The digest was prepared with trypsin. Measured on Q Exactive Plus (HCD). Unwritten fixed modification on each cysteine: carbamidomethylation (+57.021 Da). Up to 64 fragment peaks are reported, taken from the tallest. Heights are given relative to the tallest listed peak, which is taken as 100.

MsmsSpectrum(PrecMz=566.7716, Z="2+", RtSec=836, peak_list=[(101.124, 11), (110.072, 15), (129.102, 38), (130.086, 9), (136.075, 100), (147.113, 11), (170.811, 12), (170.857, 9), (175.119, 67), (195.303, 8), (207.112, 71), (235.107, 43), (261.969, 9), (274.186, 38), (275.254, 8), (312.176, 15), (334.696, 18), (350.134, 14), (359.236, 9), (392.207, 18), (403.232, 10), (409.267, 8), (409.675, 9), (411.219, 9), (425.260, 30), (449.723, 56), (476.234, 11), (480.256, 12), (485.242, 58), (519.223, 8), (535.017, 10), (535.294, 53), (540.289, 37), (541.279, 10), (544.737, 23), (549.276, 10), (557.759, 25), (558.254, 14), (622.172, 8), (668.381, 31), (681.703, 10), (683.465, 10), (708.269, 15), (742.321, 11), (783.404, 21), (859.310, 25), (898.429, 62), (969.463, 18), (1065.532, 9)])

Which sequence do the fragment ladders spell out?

The precursor is at m/z 566.7716, its charge is 2+, and its neutral mass is 1131.529 Da.

Reading the y ions from the C-terminus, with water plus a proton (19.018) as the start:
y1 175.119: +156.101 = R
y2 312.176: +137.057 = H
y3 425.260: +113.084 = L/I
y4 540.289: +115.029 = D
y5 668.381: +128.092 = K
y6 783.404: +115.023 = D
y7 898.429: +115.025 = D
y8 969.463: +71.034 = A
From the last y ion to the intact peptide (MH+): 163.07 = Y

b ladder, starting at 1.007 for a proton, read from the N-terminus:
b2 235.107: +234.100 = a gap, perhaps A + Y, or F + S, or H + P
b3 350.134: +115.027 = D

Answer: the peptide is YADDKDLHR, with calculated mass 1131.531 Da. The mass differences alone cannot distinguish L from I.

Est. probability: 0.99
Assigned peaks:
| m/z | ion |
|---|---|
| 136.075 | immonium Y |
| 207.112 | a2 |
| 175.119 | y1 |
| 898.429 | y7 |
| 485.242 | y8²⁺ |
| 449.723 | y7²⁺ |
| 235.107 | b2 |
| 540.289 | y4 |
| 668.381 | y5 |
| 425.260 | y3 |
| 557.759 | precursor-H2O²⁺ |
| 783.404 | y6 |
| 969.463 | y8 |
| 334.696 | y5²⁺ |
| 392.207 | y6²⁺ |
| 110.072 | immonium H |
| 312.176 | y2 |
| 558.254 | precursor-NH3²⁺ |
| 350.134 | b3 |
| 476.234 | y8-H2O²⁺ |